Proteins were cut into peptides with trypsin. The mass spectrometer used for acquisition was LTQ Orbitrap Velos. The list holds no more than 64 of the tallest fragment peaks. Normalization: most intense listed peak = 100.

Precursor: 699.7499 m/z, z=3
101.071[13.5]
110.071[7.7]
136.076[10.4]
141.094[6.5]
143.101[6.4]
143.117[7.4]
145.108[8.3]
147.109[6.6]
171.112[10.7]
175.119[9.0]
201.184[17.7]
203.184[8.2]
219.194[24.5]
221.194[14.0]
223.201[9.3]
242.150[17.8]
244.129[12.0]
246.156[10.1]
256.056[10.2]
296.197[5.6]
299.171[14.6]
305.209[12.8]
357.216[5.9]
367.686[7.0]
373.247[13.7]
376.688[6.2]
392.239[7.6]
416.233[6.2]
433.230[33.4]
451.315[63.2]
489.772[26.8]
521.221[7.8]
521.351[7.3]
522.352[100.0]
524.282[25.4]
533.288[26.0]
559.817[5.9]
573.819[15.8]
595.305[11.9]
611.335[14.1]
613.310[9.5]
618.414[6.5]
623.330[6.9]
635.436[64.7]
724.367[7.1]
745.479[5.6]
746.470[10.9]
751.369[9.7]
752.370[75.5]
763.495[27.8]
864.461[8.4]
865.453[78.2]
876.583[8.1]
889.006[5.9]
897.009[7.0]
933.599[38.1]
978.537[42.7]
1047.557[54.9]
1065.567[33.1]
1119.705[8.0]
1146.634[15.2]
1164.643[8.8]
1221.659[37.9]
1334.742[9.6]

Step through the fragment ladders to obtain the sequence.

Neutral mass 2096.228 Da (precursor m/z 699.7499, 3+).

Start at 19.018 (water plus a proton) and follow the y series from the C-terminus:
y1 451.315: +432.297 = K(+304.21)
y2 522.352: +71.037 = A
y3 635.436: +113.084 = L/I
y4 763.495: +128.059 = Q
y5 876.583: +113.088 = L/I
y6 933.599: +57.016 = G
y8 1119.705: +186.106 = perhaps S + V (order unknown)
What remains between the final y ion and the whole peptide (MH+)? 977.53 = a gap that this step does not resolve

b series, read from the N-terminus, beginning at a proton (1.007):
b1 392.239: +391.232 = S with the terminal +304.21
b 623.330: +231.091 = a gap that this step does not resolve
b 752.370: +129.040 = E
b 865.453: +113.083 = L/I
b 978.537: +113.084 = L/I
b 1065.567: +87.030 = S
b 1164.643: +99.076 = V
b 1221.659: +57.016 = G
b 1334.742: +113.083 = L/I

Combined: (itraq8)-S<gap 231.091>ELLSVGLQLAK(itraq8). These steps give only the mass of each gap. I and L are not distinguished.

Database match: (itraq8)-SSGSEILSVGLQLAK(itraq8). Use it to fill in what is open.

The gap of 231.091 is SGS, calculated 231.086.
Its calculated mass is 2096.230 Da, and the precursor gives 2096.228.

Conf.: 99%
Fragment assignments:
101.071 imm. Q
143.117 int. GL-CO
171.112 int. GL
242.150 int. LQ
244.129 int. SVG
299.171 int. GLQ
305.209 whole tag
392.239 b1
451.315 y1
522.352 y2
618.414 y3-NH3
623.330 b4
635.436 y3
745.479 y4-H2O
746.470 y4-NH3
752.370 b5
763.495 y4
865.453 b6
876.583 y5
933.599 y6
978.537 b7
1047.557 b8-H2O
1065.567 b8
1119.705 y8
1146.634 b9-H2O
1164.643 b9
1221.659 b10
1334.742 b11